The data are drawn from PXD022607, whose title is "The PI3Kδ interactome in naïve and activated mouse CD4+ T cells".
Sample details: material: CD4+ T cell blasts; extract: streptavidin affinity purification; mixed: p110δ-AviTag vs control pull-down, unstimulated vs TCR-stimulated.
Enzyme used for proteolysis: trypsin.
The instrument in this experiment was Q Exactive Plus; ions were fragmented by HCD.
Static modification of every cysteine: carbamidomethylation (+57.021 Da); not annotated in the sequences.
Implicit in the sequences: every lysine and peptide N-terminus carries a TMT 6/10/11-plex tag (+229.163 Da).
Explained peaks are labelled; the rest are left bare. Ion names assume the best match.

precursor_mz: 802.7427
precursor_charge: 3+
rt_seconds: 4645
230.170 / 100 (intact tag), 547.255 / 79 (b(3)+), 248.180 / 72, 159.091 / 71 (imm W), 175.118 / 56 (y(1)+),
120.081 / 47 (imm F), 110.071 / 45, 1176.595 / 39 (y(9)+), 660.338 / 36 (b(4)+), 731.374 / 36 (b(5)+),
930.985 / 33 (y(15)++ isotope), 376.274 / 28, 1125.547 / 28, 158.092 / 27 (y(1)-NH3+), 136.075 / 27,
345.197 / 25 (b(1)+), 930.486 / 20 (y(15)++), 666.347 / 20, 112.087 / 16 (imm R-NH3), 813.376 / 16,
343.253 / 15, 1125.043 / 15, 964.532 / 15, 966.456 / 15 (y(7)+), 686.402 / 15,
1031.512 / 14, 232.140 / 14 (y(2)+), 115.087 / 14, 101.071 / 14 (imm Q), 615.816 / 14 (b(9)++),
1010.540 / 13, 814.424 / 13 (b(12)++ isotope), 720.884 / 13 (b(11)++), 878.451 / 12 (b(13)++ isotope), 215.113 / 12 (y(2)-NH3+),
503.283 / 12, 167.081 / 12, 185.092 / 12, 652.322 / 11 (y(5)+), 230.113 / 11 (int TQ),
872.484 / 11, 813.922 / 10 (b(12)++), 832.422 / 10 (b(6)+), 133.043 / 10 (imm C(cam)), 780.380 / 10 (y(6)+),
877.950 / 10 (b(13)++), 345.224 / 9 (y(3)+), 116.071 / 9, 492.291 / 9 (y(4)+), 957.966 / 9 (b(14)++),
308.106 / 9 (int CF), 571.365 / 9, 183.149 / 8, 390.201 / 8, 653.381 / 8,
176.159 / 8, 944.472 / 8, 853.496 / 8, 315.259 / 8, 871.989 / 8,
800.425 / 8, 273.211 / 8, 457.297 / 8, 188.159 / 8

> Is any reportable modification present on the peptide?
Negative.

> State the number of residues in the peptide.
18 amino acid residues.

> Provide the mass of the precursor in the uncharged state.
M = (m/z − 1.00728) × 3 = 2405.206 Da.

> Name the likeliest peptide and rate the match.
{"DSDLATQNRPLWQCFLGR": "secure, 99%"}

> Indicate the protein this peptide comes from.
Sister chromatid cohesion protein PDS5 homolog A (Pds5a, Q6A026), residues 313 to 330.